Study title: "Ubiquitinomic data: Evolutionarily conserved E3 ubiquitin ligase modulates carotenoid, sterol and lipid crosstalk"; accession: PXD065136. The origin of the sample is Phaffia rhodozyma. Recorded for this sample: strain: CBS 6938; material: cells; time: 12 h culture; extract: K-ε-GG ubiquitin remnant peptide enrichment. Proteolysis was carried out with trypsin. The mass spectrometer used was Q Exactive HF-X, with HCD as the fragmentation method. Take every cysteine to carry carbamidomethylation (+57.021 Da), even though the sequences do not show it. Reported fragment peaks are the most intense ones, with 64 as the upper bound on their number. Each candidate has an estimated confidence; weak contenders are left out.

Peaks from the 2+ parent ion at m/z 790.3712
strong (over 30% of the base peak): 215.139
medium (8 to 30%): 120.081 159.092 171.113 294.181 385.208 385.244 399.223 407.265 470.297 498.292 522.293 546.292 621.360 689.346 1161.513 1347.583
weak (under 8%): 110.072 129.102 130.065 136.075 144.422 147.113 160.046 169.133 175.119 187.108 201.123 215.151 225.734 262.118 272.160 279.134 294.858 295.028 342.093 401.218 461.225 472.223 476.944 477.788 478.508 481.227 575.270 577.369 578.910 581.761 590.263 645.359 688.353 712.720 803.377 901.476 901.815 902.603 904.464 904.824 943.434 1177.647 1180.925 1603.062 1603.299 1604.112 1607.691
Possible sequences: {"SVHHNIDGTMSWPV": "99%"}
PTMs: none
Calculated monoisotopic mass: 1578.7249 Da
Precursor mass error: +1.9 ppm
Backbone bonds with an ion: 8 of 13
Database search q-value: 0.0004
From protein: Nad-aldehyde dehydrogenase (A0A0F7SIW8)
Species: Phaffia rhodozyma
Stretches of unproven order: S1-V2, G8-T9, M10-S11, P13-V14
Fragment assignments: 110.07 imm(H), 159.09 imm(W), 187.11 b2, 215.14 y2, 401.22 y3, 461.23 b4, 472.22 b9-H2O++, 481.23 b9++, 575.27 b5, 590.26 b11++, 688.35 b6, 803.38 b7, 943.43 b9-H2O, 1161.51 b11-H2O, 1347.58 b12-H2O